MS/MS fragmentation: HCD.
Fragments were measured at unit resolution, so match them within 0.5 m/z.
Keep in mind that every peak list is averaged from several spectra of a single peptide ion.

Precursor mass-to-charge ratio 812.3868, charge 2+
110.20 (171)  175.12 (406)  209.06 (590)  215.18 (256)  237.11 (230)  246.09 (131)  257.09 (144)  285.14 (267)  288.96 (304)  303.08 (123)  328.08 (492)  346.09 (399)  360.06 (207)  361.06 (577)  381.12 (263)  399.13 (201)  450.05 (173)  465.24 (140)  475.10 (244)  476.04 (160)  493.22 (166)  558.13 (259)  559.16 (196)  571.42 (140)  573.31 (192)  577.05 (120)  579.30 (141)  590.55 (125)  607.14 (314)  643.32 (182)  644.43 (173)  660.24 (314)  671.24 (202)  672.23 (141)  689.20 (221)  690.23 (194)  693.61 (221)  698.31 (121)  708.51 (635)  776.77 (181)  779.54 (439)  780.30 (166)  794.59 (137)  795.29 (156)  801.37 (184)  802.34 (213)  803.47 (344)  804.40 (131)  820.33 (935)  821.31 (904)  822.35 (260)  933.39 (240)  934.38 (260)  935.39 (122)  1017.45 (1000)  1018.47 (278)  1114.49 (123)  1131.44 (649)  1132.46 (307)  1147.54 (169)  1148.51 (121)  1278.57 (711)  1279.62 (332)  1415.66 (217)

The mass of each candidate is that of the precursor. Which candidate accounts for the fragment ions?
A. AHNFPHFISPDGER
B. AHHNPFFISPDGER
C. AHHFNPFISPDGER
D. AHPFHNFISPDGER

C; AHHFNPFISPDGER.

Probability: 99%
Annotation:
m/z 175.12: y1
m/z 209.06: b2
m/z 328.08: b3-H2O
m/z 346.09: b3
m/z 361.06: y3
m/z 465.24: a4
m/z 475.10: b4-H2O
m/z 493.22: b4
m/z 573.31: y5
m/z 579.30: a5
m/z 607.14: b5
m/z 660.24: y6
m/z 708.51: y12++
m/z 776.77: y13++
m/z 803.47: p-H2O++
m/z 1017.45: y9
m/z 1018.47: y9 isotope
m/z 1114.49: y10-NH3
m/z 1131.44: y10
m/z 1132.46: y10 isotope
m/z 1278.57: y11
m/z 1279.62: y11 isotope
m/z 1415.66: y12